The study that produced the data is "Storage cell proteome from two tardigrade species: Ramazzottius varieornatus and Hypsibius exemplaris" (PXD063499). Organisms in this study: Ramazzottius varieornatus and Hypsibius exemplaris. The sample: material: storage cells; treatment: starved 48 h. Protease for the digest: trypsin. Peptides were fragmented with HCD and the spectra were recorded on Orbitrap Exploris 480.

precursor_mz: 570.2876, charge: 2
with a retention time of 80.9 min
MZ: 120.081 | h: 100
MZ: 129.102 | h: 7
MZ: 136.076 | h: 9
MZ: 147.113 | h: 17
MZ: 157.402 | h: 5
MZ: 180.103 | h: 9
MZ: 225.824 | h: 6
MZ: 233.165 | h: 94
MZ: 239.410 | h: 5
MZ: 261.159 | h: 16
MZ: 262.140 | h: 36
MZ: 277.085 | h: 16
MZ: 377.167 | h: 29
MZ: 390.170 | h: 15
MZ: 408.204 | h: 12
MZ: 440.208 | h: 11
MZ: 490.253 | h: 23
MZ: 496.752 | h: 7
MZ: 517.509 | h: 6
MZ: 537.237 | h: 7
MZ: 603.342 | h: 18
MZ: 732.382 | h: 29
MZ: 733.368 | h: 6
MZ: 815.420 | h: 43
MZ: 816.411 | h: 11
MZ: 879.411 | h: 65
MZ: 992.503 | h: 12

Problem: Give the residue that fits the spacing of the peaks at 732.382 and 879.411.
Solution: With a residue mass of 147.035, methionine (M) with oxidation matches the gap of 147.029.

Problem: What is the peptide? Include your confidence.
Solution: FLM[Oxidation]ELIDDK
Estimated confidence: 99%

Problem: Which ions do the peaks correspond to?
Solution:
  120.081 imm. F
  233.165 a2
  879.411 y7
  815.420 y7-64
  262.140 y2
  732.382 y6
  377.167 y3
  490.253 y4
  603.342 y5
  147.113 y1
  277.085 internal M[Oxidation]E
  261.159 b2
  390.170 internal LM[Oxidation]E
  992.503 y8
  440.208 y7^2+
  496.752 y8^2+
  537.237 b4
  129.102 y1-18

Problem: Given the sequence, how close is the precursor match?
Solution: The calculated m/z comes out at 570.2863, for an error of +2.3 ppm.